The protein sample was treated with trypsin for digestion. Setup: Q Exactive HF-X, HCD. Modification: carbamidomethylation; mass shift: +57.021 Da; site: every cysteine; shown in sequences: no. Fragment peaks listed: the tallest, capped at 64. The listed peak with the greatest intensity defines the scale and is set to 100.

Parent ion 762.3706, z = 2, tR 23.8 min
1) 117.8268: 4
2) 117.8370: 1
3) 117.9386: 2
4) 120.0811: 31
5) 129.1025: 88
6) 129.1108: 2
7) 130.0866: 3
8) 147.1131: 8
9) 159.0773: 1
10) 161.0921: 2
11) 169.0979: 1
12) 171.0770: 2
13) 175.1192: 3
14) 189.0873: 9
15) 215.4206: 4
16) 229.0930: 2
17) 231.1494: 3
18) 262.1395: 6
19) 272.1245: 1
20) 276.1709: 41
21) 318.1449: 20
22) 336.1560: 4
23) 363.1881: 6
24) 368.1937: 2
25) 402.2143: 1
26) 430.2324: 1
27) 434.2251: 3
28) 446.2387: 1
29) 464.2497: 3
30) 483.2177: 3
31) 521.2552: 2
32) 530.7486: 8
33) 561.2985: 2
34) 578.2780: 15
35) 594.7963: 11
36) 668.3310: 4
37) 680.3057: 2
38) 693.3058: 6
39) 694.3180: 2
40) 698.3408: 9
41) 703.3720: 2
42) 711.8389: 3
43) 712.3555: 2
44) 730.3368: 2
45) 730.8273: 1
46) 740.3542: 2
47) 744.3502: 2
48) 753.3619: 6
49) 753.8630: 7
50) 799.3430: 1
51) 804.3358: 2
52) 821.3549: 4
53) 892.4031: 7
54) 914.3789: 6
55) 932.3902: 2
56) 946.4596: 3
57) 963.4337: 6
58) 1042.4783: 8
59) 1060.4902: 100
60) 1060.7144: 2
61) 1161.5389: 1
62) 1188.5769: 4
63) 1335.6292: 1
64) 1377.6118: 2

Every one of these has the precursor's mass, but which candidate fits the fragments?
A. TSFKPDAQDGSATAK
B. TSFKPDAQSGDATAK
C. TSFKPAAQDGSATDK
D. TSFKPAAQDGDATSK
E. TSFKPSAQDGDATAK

Candidate C, TSFKPAAQDGSATDK.

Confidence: 0.99
Fragment matches: 120.0811 (immonium F) | 129.1025 (y1-H2O) | 130.0866 (y1-NH3) | 147.1131 (y1) | 159.0773 (internal-SA) | 161.0921 (a2) | 169.0979 (internal-PA) | 171.0770 (b2-H2O) | 189.0873 (b2) | 262.1395 (y2) | 276.1709 (internal-FK) | 318.1449 (b3-H2O) | 336.1560 (b3) | 363.1881 (y3) | 368.1937 (internal-PAAQ) | 434.2251 (y4) | 446.2387 (b4-H2O) | 464.2497 (b4) | 483.2177 (internal-PAAQD) | 521.2552 (y5) | 530.7486 (y11++) | 561.2985 (b5) | 578.2780 (y6) | 594.7963 (y12++) | 668.3310 (y13++) | 680.3057 (b14-H2O++) | 693.3058 (y7) | 703.3720 (b7) | 711.8389 (y14++) | 753.3619 (prec-H2O++) | 753.8630 (prec-NH3++) | 804.3358 (y8-NH3) | 821.3549 (y8) | 892.4031 (y9) | 946.4596 (b9) | 963.4337 (y10) | 1042.4783 (y11-H2O) | 1060.4902 (y11) | 1161.5389 (b12) | 1188.5769 (y12) | 1377.6118 (b14)